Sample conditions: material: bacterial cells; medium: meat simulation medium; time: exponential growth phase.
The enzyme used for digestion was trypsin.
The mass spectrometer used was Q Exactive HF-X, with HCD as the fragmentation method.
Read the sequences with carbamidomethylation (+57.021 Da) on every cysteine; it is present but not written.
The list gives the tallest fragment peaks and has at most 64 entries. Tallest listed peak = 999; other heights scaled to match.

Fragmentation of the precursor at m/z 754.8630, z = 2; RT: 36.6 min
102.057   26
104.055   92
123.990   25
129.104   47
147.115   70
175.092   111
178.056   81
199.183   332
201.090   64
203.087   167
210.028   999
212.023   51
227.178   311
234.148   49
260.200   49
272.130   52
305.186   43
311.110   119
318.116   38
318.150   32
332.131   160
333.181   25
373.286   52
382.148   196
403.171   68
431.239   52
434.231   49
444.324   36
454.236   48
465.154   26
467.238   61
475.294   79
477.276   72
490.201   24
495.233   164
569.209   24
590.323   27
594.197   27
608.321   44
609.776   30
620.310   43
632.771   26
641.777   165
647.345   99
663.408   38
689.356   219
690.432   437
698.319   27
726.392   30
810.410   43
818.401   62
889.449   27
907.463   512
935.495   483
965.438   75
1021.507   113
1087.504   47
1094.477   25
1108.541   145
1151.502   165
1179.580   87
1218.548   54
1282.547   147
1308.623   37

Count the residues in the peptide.
14 residues.

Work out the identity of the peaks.
147.115,y1 +K
477.276,y5
689.356,y7 +PD
818.401,y8 +E
965.438,y9 +M(ox)
1094.477,y10 +E
1151.502,y11 +G
1282.547,y12 +M
641.777,y12²⁺
698.319,y13²⁺ +I
227.178,b2 +II
129.104,y1-H2O
1087.504,y11-CH4SO
1218.548,y12-CH4SO
609.776,y12-CH4SO²⁺
632.771,y12-H2O²⁺
199.183,a2
318.116,internal MGE
465.154,internal MGEM(ox)
102.057,immonium E
104.055,immonium M

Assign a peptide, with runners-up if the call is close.
* IIMGEM(ox)EPDSGSVK	very strong, 99%
Likely interfering peptide: MAEASNPYGDGLASK [z=2] - b2 203.087, y2 234.148, y3 305.186, b3 332.131, b4 403.171, y5 475.294, b5 490.201, y6 590.323, y7 647.345, y8 810.410, y9 907.463, y10 1021.507, y11 1108.541, y12 1179.580, y13 1308.623